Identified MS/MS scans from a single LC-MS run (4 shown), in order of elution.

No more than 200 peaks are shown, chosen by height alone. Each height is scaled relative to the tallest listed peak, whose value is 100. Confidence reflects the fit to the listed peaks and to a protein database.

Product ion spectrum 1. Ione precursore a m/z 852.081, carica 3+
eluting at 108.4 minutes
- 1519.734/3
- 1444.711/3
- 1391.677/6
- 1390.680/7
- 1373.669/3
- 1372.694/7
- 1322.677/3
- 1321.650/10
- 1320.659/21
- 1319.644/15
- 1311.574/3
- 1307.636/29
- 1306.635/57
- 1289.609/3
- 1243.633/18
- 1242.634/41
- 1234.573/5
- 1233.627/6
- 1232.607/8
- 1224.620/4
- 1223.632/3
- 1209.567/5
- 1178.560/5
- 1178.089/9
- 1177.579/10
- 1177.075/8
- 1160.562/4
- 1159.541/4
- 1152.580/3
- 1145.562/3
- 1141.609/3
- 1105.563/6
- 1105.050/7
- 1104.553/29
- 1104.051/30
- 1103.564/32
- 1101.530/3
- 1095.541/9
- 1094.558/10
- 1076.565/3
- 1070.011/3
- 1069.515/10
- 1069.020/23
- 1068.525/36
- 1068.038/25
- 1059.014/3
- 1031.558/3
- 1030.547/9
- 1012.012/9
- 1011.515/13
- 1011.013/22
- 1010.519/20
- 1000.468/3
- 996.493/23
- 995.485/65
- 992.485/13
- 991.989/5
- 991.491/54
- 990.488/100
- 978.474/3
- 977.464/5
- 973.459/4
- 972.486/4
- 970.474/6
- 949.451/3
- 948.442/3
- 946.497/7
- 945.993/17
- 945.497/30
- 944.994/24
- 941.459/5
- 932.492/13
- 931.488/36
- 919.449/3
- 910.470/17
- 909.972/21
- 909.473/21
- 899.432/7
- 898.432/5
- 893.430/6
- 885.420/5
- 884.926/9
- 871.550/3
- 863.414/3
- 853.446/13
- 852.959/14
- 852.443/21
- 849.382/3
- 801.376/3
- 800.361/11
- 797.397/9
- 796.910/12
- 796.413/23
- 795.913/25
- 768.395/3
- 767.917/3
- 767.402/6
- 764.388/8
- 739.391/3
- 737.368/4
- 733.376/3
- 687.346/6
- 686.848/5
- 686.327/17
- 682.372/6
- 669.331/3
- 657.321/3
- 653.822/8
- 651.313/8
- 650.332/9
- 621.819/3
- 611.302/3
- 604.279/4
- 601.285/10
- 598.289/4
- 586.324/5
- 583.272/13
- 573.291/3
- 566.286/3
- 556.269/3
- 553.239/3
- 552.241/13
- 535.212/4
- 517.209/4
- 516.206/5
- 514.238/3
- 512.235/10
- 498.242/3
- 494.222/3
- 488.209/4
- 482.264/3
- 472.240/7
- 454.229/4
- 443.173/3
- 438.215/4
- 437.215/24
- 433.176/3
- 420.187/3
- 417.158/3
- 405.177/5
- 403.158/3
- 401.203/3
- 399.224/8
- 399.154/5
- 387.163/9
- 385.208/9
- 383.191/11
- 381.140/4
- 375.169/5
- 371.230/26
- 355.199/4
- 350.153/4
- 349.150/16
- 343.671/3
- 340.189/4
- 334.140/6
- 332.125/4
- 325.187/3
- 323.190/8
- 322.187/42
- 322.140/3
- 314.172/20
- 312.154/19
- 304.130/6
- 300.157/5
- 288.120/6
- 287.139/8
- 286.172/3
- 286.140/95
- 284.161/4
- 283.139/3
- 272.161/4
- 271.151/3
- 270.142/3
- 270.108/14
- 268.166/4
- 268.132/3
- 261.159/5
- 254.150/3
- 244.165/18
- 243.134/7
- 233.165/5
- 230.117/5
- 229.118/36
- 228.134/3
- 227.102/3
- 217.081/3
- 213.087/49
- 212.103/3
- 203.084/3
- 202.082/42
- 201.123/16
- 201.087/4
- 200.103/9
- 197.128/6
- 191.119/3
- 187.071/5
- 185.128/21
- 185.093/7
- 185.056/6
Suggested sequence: SNFADMANIGGRPAGSVTAAC(cam)FLAR (90%)
Bonds covered: 13 of 24
Protein: Probable cytosol aminopeptidase (pepA, Q1LJJ6)
Taxon: Cupriavidus metallidurans
Measured neutral mass: 2553.221 Da
Peak annotations:
m/z 202.082: b2+
m/z 1103.564: y22++
m/z 945.497: y19++ isotope
m/z 795.913: y16++
m/z 1068.038: y21++
m/z 944.994: y19++
m/z 796.413: y16++ isotope
m/z 1011.013: y20++ isotope
m/z 909.473: y8+
m/z 1320.659: y13+
m/z 1010.519: y20++
m/z 910.470: y8+ isotope
m/z 945.993: y19++ 2nd isotope
m/z 349.150: b3+
m/z 1011.515: y20++ 2nd isotope
m/z 796.910: y16++ 2nd isotope
m/z 1177.579: y23++ isotope
m/z 1094.558: y22-H2O++
m/z 1178.089: y23++ 2nd isotope
m/z 1012.012: y20++ 3rd isotope
m/z 1095.541: y10+
m/z 1177.075: y23++
m/z 946.497: y19++ 3rd isotope
m/z 767.402: y15++
m/z 185.056: b2-NH3+
m/z 1234.573: b12+
m/z 535.212: b5+
m/z 350.153: b3+ isotope
m/z 332.125: b3-NH3+
m/z 737.368: y6+
m/z 1059.014: y21-H2O++
m/z 203.084: b2+ isotope
m/z 1223.632: y12+
m/z 403.158: b4-NH3+
m/z 420.187: b4+
m/z 1152.580: y11+

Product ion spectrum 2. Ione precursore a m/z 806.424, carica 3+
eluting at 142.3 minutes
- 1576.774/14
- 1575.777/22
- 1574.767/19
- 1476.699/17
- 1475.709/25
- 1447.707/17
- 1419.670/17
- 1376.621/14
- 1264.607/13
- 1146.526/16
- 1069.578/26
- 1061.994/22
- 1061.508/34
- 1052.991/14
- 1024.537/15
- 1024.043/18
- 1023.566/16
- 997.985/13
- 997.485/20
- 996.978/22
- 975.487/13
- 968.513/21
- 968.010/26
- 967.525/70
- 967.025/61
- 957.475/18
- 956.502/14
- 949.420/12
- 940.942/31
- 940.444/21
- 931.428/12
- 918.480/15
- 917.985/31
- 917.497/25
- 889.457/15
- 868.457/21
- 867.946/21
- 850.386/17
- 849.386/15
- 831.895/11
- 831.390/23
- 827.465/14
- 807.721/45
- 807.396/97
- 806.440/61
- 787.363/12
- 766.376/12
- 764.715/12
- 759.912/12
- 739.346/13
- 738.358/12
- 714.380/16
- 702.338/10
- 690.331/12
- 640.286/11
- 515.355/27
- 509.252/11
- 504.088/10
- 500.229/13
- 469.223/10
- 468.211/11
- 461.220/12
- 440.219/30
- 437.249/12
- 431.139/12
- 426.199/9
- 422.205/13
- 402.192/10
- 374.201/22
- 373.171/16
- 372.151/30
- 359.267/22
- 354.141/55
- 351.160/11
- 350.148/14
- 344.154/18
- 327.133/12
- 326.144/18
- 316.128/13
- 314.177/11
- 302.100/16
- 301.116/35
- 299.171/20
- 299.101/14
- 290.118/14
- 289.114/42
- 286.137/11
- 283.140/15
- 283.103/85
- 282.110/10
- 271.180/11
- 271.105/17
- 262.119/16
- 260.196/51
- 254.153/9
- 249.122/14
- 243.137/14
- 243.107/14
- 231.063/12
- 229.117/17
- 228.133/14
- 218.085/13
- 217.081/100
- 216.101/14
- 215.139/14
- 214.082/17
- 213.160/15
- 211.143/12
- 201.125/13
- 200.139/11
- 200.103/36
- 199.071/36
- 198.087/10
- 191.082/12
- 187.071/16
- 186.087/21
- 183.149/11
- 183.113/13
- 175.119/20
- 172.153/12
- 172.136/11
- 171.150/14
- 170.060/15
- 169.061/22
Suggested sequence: EGNAIVVTDEIDRFVEDGVVLK (90%)
Bonds covered: 10 of 21
Protein: Flavin-containing monooxygenase FMO:IMP dehydrogenase/GMP reductase:FAD dependent oxidoreductase (Rmet_1565, Q1LN28)
Taxon: Cupriavidus metallidurans
Measured neutral mass: 2416.250 Da
Peak annotations:
m/z 283.103: b3-H2O+
m/z 967.525: y17++ isotope
m/z 967.025: y17++
m/z 354.141: b4-H2O+
m/z 260.196: y2+
m/z 301.116: b3+
m/z 372.151: b4+
m/z 515.355: y5+
m/z 917.497: y16++
m/z 169.061: b2-H2O+
m/z 359.267: y3+
m/z 867.946: y15++
m/z 299.171: int(NAI)
m/z 1023.566: y18++
m/z 187.071: b2+
m/z 302.100: int(EDG)
m/z 243.107: int(GNA)
m/z 759.912: y13++
m/z 468.211: b5-NH3+

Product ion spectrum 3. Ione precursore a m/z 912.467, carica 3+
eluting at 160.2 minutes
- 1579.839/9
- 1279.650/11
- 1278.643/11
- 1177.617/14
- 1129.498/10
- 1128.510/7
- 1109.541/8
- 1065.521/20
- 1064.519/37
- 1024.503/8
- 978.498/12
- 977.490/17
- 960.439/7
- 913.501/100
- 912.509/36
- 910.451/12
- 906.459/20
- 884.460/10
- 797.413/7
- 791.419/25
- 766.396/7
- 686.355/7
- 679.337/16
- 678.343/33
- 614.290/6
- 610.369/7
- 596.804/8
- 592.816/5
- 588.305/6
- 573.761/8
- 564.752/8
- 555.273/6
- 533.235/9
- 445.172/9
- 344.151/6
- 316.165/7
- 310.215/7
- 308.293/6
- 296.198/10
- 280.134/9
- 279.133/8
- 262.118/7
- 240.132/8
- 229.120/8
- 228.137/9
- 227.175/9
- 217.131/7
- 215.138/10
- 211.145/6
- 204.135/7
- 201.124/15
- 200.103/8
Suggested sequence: FNEAAGNLNNTVVLTISADLPFAMGR (90%)
Bonds covered: 9 of 25
Protein: Thiol peroxidase (tpx, Q1LIT6)
Taxon: Cupriavidus metallidurans
Measured neutral mass: 2734.379 Da
Peak annotations:
m/z 1064.519: y10+
m/z 678.343: y6+
m/z 791.419: y7+
m/z 906.459: y8+
m/z 1065.521: y10+ isotope
m/z 977.490: y9+
m/z 1177.617: y11+
m/z 978.498: y9+ isotope
m/z 1279.650: y12+ isotope
m/z 1278.643: y12+
m/z 1129.498: b11-NH3+
m/z 445.172: b4-NH3+
m/z 533.235: b5+
m/z 200.103: int(AAG)
m/z 262.118: b2+
m/z 316.165: int(PFA)
m/z 1128.510: b11-H2O+

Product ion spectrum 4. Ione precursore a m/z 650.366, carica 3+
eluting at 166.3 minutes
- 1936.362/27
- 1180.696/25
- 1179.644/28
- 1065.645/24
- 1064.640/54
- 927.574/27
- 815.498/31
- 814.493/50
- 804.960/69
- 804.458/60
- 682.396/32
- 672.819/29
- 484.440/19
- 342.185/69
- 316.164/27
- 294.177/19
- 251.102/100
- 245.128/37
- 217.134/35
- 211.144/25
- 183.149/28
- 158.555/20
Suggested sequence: MPLPFALDHINLWLLR (90%)
Bonds covered: 5 of 15
Protein: Metallo-beta-lactamase superfamily protein (Rmet_0101, Q1LS89)
Taxon: Cupriavidus metallidurans
Measured neutral mass: 1948.076 Da
Peak annotations:
m/z 804.960: y13++ isotope
m/z 342.185: b3+
m/z 804.458: y13++
m/z 1064.640: y8+
m/z 814.493: y6+
m/z 245.128: int(PF)
m/z 217.134: int(PF-CO)
m/z 682.396: y11++
m/z 815.498: y6+ isotope
m/z 183.149: int(PL-CO)
m/z 927.574: y7+
m/z 316.164: int(PFA)
m/z 211.144: int(PL)
m/z 1065.645: y8+ isotope

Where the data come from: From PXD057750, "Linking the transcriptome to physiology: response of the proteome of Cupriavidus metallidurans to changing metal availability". The biological source of the sample is Cupriavidus metallidurans CH34. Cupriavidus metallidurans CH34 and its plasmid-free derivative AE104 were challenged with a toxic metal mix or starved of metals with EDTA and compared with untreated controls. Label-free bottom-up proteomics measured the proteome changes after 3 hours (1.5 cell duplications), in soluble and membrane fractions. Sample details: medium: Tris-buffered mineral salt medium with sodium gluconate. Digest: trypsin. Instrument = Orbitrap Exploris 480; fragmentation = HCD.